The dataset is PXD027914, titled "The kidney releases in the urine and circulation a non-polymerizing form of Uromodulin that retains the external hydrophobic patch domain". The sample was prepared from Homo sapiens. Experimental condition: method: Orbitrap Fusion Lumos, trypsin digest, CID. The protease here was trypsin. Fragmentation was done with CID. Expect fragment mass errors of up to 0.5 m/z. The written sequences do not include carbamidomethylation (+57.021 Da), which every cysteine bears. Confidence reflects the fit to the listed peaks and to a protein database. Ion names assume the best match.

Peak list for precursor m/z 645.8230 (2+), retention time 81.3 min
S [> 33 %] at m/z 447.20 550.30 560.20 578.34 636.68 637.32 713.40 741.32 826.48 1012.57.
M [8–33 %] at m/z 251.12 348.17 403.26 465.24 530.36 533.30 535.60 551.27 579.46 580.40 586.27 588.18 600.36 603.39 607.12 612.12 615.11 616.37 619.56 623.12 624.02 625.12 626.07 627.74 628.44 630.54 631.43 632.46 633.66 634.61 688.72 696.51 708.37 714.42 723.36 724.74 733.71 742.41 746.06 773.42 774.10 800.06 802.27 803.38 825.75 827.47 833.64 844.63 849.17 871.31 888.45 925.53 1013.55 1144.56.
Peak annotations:
  826.48 y6
  713.40 y5
  550.30 y4
  636.68 p-H2O++
  578.34 b5
  447.20 b4-H2O
  741.32 b6
  560.20 b5-H2O
  1012.57 y8
  714.42 y5 isotope
  827.47 y6 isotope
  348.17 b3-H2O
  888.45 b7
  925.53 y7
  465.24 b4
  579.46 b5 isotope
  251.12 a2
  403.26 y3
  742.41 b6 isotope
  1144.56 b9
  551.27 y4 isotope
  1013.55 y8 isotope
  723.36 b6-H2O
  533.30 y4-NH3
Proposed peptides:
1) N[+0.9840]YSVLYFQQK 99%
Modified residues: deamidation on N1
Molecular formula: C61H87N13O18
Theoretical neutral mass: 1289.6292 Da
Share of listed intensity explained: 54%
Bond coverage: 7 of 9
Source protein: Lysosomal Pro-X carboxypeptidase (PRCP, P42785)
Taxon: Homo sapiens
Neutral mass: 1289.631 Da
Residues whose order the peaks leave open: N1-Y2